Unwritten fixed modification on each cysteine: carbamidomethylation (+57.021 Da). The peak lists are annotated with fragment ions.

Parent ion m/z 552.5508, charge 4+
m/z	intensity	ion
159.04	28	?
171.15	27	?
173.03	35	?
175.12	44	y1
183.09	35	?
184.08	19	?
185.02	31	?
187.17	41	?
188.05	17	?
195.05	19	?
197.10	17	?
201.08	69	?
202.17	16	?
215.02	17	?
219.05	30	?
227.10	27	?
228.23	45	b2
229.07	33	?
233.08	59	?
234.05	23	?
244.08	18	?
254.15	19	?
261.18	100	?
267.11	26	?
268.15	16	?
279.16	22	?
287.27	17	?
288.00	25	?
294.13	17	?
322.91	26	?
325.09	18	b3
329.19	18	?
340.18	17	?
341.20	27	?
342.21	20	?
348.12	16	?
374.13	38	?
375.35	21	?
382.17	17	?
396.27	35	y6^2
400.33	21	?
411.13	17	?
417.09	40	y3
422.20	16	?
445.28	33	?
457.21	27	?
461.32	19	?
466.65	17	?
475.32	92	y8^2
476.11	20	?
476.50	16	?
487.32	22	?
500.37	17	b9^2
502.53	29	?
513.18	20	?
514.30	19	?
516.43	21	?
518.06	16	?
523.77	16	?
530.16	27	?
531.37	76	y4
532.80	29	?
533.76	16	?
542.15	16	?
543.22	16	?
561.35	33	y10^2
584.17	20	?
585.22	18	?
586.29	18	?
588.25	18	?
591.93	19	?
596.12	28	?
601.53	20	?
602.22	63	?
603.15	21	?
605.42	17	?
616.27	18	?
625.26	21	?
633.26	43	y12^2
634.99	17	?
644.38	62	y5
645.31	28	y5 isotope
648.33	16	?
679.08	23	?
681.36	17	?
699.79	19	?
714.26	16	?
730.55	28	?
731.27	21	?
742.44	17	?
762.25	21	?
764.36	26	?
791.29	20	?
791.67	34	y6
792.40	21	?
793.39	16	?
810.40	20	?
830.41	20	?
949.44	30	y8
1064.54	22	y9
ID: VKPYIIDLGSGN[+0.9840]GTFLNNKR (prob. 90%)
Elemental formula: C99H159N27O30
Calculated mass: 2206.1746 Da
Bond coverage: 12 of 19
Protein's organism: Homo sapiens
Residues the ladder does not order: V1-K2, Y4-L8, G13-T14, N18-K19

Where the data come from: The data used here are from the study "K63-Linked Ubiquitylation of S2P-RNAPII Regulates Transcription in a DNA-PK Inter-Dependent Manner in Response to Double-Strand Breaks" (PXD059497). Sample origin: Homo sapiens. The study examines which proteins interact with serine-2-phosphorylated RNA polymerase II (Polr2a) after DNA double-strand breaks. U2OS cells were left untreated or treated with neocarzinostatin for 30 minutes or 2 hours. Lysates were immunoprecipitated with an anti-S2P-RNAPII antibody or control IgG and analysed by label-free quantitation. Experimental condition: strain: U2OS; material: cell lysate immunoprecipitate; treatment: neocarzinostatin; time: 30 min; antibody: S2P-RNAPII; extract: immunoprecipitation, on-bead digestion. Protease for the digest: trypsin. Fragment spectra were generated by HCD and measured on Orbitrap Fusion Lumos. Fragment tolerance: 0.5 m/z.